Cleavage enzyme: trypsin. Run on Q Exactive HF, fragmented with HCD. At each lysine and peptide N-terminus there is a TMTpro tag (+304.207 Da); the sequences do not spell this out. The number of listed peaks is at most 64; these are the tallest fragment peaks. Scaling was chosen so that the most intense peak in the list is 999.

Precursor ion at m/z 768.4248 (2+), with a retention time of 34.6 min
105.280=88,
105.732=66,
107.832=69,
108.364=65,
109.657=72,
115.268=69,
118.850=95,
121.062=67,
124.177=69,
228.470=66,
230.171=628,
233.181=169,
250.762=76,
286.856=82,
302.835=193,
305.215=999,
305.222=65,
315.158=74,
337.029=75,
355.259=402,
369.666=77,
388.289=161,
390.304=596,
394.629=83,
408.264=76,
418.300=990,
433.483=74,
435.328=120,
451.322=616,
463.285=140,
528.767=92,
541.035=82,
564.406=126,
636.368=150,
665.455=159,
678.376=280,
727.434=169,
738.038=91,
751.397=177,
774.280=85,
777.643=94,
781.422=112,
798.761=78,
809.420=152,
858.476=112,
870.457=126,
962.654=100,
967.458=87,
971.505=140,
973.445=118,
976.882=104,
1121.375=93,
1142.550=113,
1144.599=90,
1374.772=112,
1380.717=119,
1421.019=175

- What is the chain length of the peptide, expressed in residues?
  Its length is 8 residues.

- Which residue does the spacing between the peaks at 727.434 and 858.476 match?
  The peaks are 131.042 apart, matching methionine (M) with residue mass 131.040.

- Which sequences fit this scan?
  #1 SATNMFEK [firm, 98%]

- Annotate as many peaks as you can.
  305.22 [cleaved tag] | 451.32 [y1] | 678.38 [b4] | 727.43 [y3] | 809.42 [b5] | 463.29 [b2] | 781.42 [a5] | 858.48 [y4] | 1144.60 [y7]

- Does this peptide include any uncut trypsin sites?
  No missed sites.

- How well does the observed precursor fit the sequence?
  theoretical_mz=768.4228; error=+2.6 ppm.

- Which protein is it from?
  Cholinephosphotransferase 1 (Chpt1, Q8C025), residues 285 to 292.

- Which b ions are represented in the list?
  b2, b4 and b5.